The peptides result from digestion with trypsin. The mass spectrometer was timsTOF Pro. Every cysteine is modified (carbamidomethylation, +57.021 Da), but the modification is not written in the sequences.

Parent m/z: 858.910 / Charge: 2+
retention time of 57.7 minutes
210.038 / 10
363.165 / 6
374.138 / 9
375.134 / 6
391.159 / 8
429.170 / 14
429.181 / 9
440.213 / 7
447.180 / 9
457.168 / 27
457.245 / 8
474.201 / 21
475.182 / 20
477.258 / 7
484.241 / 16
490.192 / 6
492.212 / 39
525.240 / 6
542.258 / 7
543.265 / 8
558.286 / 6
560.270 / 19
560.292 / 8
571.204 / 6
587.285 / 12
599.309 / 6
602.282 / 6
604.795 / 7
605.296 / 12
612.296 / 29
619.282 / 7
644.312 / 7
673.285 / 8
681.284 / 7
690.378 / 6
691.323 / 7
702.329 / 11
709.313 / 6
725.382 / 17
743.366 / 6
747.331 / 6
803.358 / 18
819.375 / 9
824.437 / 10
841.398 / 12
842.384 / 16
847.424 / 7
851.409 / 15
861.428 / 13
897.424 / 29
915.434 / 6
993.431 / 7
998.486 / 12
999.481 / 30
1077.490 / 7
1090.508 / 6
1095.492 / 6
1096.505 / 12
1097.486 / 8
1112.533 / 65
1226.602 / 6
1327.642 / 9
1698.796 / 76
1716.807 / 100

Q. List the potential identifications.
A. QDFTINTGDIQSYSK (99%)

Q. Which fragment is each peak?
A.
- y4+, 484.241
- y5+, 612.296
- y6+, 725.382
- y8+, 897.424
- y9+, 998.486
- y10+, 1112.533
- b3+, 391.159
- b4+, 492.212
- b5+, 605.296
- y8-H2O++, 440.213
- y10-NH3+, 1095.492
- y11-NH3++, 604.795
- b3-NH3+, 374.138
- b4-H2O+, 474.201
- b4-NH3+, 475.182
- b5-H2O+, 587.285
- b7-NH3+, 803.358
- a3+, 363.165
- precursor+, 1716.807

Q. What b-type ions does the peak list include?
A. b3, b4 and b5.

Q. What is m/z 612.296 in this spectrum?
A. The peak at m/z 612.296 comes from y5+, that is, the last 5 residues (QSYSK), charge 1+.

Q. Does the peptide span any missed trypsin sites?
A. None present.

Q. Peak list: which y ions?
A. y4, y5, y6, y8, y9 and y10.